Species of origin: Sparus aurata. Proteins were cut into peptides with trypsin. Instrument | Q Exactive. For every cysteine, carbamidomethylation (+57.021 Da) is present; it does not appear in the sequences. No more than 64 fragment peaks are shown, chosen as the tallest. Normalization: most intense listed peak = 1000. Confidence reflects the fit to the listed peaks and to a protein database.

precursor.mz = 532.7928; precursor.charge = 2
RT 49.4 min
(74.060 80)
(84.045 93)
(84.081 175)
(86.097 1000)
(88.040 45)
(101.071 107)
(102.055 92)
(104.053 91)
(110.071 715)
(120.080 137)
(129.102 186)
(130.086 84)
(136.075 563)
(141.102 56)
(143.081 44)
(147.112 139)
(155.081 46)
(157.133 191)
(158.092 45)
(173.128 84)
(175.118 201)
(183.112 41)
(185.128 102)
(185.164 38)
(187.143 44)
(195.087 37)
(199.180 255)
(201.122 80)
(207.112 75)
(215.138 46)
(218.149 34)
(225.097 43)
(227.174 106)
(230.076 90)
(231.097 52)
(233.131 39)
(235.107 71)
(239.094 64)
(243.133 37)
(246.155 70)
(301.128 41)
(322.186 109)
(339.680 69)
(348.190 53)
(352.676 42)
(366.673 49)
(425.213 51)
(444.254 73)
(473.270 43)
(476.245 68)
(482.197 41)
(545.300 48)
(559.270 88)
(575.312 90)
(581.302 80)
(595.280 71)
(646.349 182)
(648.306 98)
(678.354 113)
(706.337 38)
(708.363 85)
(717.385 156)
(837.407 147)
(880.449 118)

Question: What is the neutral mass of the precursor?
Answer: Applying (m/z − 1.00728) × 2 yields 1063.571 Da.

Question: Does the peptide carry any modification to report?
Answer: Modifications to report: none.

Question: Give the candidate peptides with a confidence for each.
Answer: ALYAAVTEAR, 99%

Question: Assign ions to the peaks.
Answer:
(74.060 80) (immonium T)
(84.045 93) (immonium E-H2O)
(84.081 175) (n/a)
(86.097 1000) (immonium L/I)
(88.040 45) (n/a)
(101.071 107) (n/a)
(102.055 92) (immonium E)
(104.053 91) (n/a)
(110.071 715) (n/a)
(120.080 137) (n/a)
(129.102 186) (n/a)
(130.086 84) (n/a)
(136.075 563) (immonium Y)
(141.102 56) (n/a)
(143.081 44) (n/a)
(147.112 139) (n/a)
(155.081 46) (n/a)
(157.133 191) (a2)
(158.092 45) (y1-NH3)
(173.128 84) (n/a)
(175.118 201) (y1)
(183.112 41) (n/a)
(185.128 102) (b2)
(185.164 38) (n/a)
(187.143 44) (n/a)
(195.087 37) (n/a)
(199.180 255) (n/a)
(201.122 80) (n/a)
(207.112 75) (n/a)
(215.138 46) (n/a)
(218.149 34) (n/a)
(225.097 43) (n/a)
(227.174 106) (n/a)
(230.076 90) (n/a)
(231.097 52) (n/a)
(233.131 39) (n/a)
(235.107 71) (n/a)
(239.094 64) (n/a)
(243.133 37) (n/a)
(246.155 70) (y2)
(301.128 41) (n/a)
(322.186 109) (n/a)
(339.680 69) (n/a)
(348.190 53) (b3)
(352.676 42) (n/a)
(366.673 49) (n/a)
(425.213 51) (n/a)
(444.254 73) (n/a)
(473.270 43) (n/a)
(476.245 68) (y4)
(482.197 41) (n/a)
(545.300 48) (n/a)
(559.270 88) (n/a)
(575.312 90) (y5)
(581.302 80) (n/a)
(595.280 71) (n/a)
(646.349 182) (y6)
(648.306 98) (n/a)
(678.354 113) (n/a)
(706.337 38) (n/a)
(708.363 85) (n/a)
(717.385 156) (y7)
(837.407 147) (n/a)
(880.449 118) (y8)

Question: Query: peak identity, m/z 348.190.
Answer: The m/z 348.190 peak is b3, meaning the first 3 residues (ALY), charge 1+.